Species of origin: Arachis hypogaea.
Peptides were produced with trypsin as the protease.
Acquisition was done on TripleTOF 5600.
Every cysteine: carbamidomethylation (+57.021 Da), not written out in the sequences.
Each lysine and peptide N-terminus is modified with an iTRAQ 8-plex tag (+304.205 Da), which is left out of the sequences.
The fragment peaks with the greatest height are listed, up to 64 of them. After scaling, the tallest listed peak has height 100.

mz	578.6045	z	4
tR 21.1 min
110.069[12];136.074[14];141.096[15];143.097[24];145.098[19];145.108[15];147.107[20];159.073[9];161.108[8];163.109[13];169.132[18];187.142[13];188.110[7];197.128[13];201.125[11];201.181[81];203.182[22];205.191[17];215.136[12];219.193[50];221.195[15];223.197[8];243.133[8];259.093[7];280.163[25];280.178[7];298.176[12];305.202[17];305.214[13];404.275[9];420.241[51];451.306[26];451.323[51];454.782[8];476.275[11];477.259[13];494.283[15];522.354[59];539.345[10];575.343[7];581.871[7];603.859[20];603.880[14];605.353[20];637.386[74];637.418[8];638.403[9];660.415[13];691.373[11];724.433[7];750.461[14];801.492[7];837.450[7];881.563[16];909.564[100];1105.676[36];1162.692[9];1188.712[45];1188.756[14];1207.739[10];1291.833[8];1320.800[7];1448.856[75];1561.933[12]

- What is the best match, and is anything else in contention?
  DGKPVTIELIDAK, 99%

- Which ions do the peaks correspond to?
  169.13 → PV-28 internal
197.13 → PV internal
201.13 → VT internal
243.13 → IE internal
280.16 → PVT-18 internal
298.18 → PVT internal
305.21 → whole tag
420.24 → b(1)
451.32 → y(1)
477.26 → b(2)
522.35 → y(2)
603.86 → b(6)^2
637.39 → y(3)
660.42 → b(7)^2
750.46 → y(4)
881.56 → a(3)
909.56 → b(3)
1105.68 → b(5)
1188.71 → b(6)-18
1448.86 → b(8)
1561.93 → b(9)

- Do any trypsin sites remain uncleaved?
  None were missed.

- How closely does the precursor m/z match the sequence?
  Referenced to the computed m/z of 578.6054, the error is -1.6 ppm.